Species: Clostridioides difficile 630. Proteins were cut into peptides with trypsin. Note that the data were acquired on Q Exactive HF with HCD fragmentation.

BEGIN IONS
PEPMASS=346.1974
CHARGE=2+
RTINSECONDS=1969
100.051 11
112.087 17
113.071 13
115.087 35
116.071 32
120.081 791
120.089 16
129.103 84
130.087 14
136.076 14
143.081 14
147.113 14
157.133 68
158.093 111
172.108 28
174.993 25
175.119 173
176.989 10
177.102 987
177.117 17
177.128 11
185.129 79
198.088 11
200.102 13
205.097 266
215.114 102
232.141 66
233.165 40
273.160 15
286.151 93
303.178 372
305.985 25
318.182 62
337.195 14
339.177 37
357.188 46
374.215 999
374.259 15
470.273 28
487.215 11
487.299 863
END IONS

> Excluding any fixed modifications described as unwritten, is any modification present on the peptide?
None.

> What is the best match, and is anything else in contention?
GFLAAGR
Match confidence: confident, 99%

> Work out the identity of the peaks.
175.119 (y1+); 232.141 (y2+); 303.178 (y3+); 374.215 (y4+); 487.299 (y5+); 205.097 (b2+); 318.182 (b3+); 158.093 (y1-NH3+); 215.114 (y2-NH3+); 286.151 (y3-NH3+); 357.188 (y4-NH3+); 470.273 (y5-NH3+); 177.102 (a2+); 337.195 (prec-H2O++); 115.087 (internal AA-CO); 143.081 (internal AA); 157.133 (internal LA-CO); 185.129 (internal LA); 200.102 (internal AAG); 112.087 (imm. R-NH3); 120.081 (imm. F)

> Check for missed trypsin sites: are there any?
There are none.

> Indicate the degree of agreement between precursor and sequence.
The m/z calculates to 346.1979, so the error is -1.5 ppm.

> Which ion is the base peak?
Assignment for m/z 374.215: y4+, i.e. the last 4 residues (AAGR), charge 1+.